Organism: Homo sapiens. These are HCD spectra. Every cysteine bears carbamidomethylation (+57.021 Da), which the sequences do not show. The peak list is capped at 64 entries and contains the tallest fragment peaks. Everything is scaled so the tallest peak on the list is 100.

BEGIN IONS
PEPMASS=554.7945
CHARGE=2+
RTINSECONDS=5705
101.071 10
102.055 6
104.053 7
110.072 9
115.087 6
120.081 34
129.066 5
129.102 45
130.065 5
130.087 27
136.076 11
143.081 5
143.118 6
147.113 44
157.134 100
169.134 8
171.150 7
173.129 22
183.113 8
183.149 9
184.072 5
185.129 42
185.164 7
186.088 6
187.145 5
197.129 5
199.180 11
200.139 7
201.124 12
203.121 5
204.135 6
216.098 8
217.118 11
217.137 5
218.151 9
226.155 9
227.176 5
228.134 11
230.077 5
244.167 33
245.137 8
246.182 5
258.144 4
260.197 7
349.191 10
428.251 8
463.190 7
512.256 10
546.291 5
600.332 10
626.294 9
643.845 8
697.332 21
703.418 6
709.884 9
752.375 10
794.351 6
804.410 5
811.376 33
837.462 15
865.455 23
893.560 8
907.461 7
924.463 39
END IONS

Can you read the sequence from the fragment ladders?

Precursor: m/z 554.7945; charge: 2+; neutral mass: 1107.574 Da.

The y series is read from the C-terminus and starts from water plus a proton (19.018):
y1 147.113: +128.095 = K
y2 218.151: +71.038 = A
y3 349.191: +131.040 = M
y4 512.256: +163.065 = Y
y5 626.294: +114.038 = N
y6 697.332: +71.038 = A
y7 811.376: +114.044 = N
y8 924.463: +113.087 = L/I
How far from the last y ion to MH+? 184.12 = a gap, perhaps A + L/I

So far the sequence reads [gap 184.12]LNANYMAK, with masses in place of the unread parts. Mass does not tell L from I, so L stands for either.

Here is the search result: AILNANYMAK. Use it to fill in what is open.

184.12: AI, 184.121 by calculation
Whole peptide: calculated 1107.575 Da, measured 1107.574.

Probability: 0.99
Matched peaks:
147.113,y1
218.151,y2
349.191,y3
512.256,y4
626.294,y5
697.332,y6
811.376,y7
924.463,y8
185.129,b2
129.102,y1-H2O
130.087,y1-NH3
200.139,y2-H2O
201.124,y2-NH3
794.351,y7-NH3
157.134,a2
186.088,NA internal
199.180,IL-CO internal
227.176,IL internal
228.134,LN internal
104.053,M immonium
136.076,Y immonium